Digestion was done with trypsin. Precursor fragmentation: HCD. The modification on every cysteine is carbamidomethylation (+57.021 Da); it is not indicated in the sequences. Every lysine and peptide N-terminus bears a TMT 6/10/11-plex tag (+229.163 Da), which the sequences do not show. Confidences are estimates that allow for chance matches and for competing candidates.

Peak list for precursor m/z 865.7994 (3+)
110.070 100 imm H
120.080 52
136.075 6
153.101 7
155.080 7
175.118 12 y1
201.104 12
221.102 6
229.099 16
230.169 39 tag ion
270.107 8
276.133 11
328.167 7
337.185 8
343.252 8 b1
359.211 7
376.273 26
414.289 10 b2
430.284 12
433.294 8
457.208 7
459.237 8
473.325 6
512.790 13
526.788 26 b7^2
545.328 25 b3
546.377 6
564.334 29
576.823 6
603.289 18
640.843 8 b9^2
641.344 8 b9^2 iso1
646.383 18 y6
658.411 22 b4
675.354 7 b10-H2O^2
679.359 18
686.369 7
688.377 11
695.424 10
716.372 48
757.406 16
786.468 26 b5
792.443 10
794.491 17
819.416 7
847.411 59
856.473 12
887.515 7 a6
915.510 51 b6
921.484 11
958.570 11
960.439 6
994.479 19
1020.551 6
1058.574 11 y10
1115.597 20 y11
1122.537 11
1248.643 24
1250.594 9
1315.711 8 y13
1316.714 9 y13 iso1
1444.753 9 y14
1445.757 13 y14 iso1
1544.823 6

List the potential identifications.
- LAMLQEHVESLGPISDLASTVR, probability 99%